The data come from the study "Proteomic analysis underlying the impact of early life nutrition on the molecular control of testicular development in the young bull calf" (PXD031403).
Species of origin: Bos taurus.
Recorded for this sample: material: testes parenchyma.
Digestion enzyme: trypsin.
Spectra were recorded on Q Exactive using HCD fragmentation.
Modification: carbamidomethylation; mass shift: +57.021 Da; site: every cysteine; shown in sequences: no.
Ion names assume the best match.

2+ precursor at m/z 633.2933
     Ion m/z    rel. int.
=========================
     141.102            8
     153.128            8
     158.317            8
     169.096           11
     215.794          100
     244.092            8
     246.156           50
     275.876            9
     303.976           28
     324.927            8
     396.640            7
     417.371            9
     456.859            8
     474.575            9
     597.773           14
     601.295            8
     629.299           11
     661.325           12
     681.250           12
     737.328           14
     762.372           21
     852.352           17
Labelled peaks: 246.156 = y2 | 661.325 = y7 | 762.372 = y8 | 597.773 = y12^2 | 169.096 = b2 | 141.102 = a2 | 601.295 = p-CH4SO^2
Assignment: APSTM[Oxidation]TGSGVDAR (prob. 0.90)
Modifications: oxidation on M5; Theoretical neutral mass: 1264.5718 Da; Matched intensity: 33%; Backbone bonds with an ion: 5 of 12; Protein: Autophagy-related protein 9A (ATG9A, Q3T904)